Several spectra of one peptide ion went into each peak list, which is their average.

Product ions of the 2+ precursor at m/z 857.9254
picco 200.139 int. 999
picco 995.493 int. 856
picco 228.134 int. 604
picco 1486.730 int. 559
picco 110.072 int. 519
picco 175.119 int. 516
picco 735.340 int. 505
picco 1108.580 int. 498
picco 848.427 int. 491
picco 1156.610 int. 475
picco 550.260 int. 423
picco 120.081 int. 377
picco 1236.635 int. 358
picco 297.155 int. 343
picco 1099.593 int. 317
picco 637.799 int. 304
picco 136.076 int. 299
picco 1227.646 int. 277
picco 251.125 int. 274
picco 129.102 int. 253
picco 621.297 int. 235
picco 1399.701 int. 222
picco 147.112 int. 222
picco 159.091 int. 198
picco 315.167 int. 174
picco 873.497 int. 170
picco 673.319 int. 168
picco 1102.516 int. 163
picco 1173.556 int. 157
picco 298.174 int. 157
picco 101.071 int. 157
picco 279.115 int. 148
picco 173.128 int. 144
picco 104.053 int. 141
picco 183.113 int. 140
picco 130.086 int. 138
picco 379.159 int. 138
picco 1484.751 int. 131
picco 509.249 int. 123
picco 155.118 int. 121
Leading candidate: N[+0.9840]ISYQLFINAPYDR
P(correct): 0.98
Modifications: deamidation on N1 | Calculated monoisotopic mass: 1713.8362 Da | Matched intensity: 58% | Backbone bonds with an ion: 10 of 13 | Species: Escherichia coli | Order not shown by the fragments: N1-I2, P11-D13
Explained peaks:
101.071  imm Q
120.081  imm F
136.076  imm Y
175.119  y1
200.139  int(IN-28)
228.134  int(IN)
379.159  int(SYQ)
550.260  y4
621.297  y5
735.340  y6
848.427  y7
995.493  y8
1108.580  y9
1236.635  y10
1399.701  y11
1486.730  y12

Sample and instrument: Species of origin: Escherichia coli. MS/MS fragmentation: HCD.